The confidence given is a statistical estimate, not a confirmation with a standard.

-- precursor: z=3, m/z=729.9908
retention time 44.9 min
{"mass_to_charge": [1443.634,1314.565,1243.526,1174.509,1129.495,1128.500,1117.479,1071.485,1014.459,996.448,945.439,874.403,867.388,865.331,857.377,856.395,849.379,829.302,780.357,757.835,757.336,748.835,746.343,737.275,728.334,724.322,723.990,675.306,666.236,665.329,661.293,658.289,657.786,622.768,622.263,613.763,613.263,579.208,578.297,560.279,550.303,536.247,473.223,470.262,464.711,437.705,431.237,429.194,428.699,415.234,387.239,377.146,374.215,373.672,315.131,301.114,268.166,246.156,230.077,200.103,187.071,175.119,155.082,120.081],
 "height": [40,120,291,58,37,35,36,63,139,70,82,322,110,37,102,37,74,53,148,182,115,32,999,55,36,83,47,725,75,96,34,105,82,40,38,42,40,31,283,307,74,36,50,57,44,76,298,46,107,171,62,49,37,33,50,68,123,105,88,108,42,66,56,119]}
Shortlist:
- PGIFYSDSFGGDAQADEGQAR - 99%
Modified residues: none | Calculated monoisotopic mass: 2186.9505 Da | Mass error: +0.0 ppm | Matched intensity: 85% | From protein: DNA replication licensing factor MCM5 (MCM5, P33992) | Location: 7-27 | Observed mass: 2186.951 Da | Order taken from the database: P1-G2
Peak identities: 120.081 is F immonium, 155.082 is b2, 175.119 is y1, 187.071 is int DA, 200.103 is int AQ, 230.077 is int GGD, 246.156 is y2, 268.166 is b3, 301.114 is int GGDA, 315.131 is int DAQ, 373.672 is y7++, 374.215 is y3, 377.146 is int FGGD, 387.239 is a4, 415.234 is b4, 428.699 is y8-H2O++, 429.194 is y8-NH3++, 431.237 is y4, 437.705 is y8++, 464.711 is y9-NH3++, 473.223 is y9++, 550.303 is a5, 560.279 is y5, 578.297 is b5, 661.293 is y13++, 665.329 is b6, 675.306 is y6, 723.990 is prec-H2O+++, 724.322 is prec-NH3+++, 728.334 is y7-H2O, 746.343 is y7, 780.357 is b7, 849.379 is b8-H2O, 856.395 is y8-H2O, 857.377 is y8-NH3, 867.388 is b8, 874.403 is y8, 945.439 is y9, 996.448 is b9-H2O, 1014.459 is b9, 1071.485 is b10, 1117.479 is y11, 1128.500 is b11, 1129.495 is b11 13C, 1174.509 is y12, 1243.526 is b12, 1314.565 is b13

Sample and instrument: The sample analysed here came from Homo sapiens. Fragmentation | HCD.